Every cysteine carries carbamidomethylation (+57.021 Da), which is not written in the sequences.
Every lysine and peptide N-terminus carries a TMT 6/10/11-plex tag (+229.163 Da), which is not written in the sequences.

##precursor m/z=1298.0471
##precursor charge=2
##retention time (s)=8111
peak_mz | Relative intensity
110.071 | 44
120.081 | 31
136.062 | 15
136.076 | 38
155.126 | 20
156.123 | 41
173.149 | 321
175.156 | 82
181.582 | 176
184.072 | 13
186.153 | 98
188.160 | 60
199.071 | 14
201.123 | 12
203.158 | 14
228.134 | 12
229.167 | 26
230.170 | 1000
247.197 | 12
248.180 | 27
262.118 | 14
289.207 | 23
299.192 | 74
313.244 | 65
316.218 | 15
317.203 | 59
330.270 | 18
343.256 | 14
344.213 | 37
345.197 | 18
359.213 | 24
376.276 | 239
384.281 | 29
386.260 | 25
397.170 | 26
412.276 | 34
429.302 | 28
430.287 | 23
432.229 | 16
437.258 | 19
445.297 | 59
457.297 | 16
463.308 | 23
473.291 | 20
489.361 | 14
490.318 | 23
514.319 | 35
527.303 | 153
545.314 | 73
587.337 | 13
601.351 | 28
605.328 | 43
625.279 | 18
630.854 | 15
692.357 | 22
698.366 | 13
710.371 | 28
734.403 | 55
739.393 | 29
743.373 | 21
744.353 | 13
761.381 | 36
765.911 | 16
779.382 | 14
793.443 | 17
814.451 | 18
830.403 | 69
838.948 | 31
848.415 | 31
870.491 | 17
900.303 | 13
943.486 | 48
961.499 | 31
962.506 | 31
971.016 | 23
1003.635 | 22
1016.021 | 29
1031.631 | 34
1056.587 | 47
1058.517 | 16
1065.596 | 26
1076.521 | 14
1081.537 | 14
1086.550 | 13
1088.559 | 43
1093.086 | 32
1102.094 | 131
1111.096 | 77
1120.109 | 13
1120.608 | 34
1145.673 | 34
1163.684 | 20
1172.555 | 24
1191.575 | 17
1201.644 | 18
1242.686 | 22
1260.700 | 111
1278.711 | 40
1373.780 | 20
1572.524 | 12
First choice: S(ph)IDFKNDLS(ph)S(ph)SCS(ph)K [60%] or S(ph)IDFKNDLS(ph)S(ph)S(ph)CSK [20%] or S(ph)IDFKNDLS(ph)SS(ph)CS(ph)K [5%] or S(ph)IDFKNDLSS(ph)S(ph)CS(ph)K [5%]
Precursor neutral mass: 2594.080 Da
Matched peaks under the best match: 120.081 = imm. F, 230.170 = cleaved tag, 376.276 = y1, 397.170 = b1, 412.276 = b2-H3PO4, 445.297 = y2-H3PO4, 527.303 = b3-H3PO4, 605.328 = y3-H3PO4, 625.279 = b3, 630.854 = b7-H3PO4 2+, 692.357 = y4-H3PO4, 1031.631 = b5-H3PO4, 1145.673 = b6-H3PO4, 1260.700 = b7-H3PO4, 1373.780 = b8-H3PO4

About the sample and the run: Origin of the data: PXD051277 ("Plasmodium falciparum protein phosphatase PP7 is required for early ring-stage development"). Material from Plasmodium falciparum 3D7 was analysed. Sample conditions: strain: 3D7 DiCre PP7-HA:loxP; material: schizonts (saponin-lysed parasite pellet); medium: RPMI 1640 with Albumax II in human erythrocytes; extract: SMOAC phosphopeptide enrichment, basic reversed-phase fractionation; tmt channels: vehicle (DMSO) vs rapamycin-induced PP7 disruption, 5 each; fraction: fraction 4. The protein sample was treated with trypsin for digestion. MS/MS on Orbitrap Eclipse, fragmentation by HCD.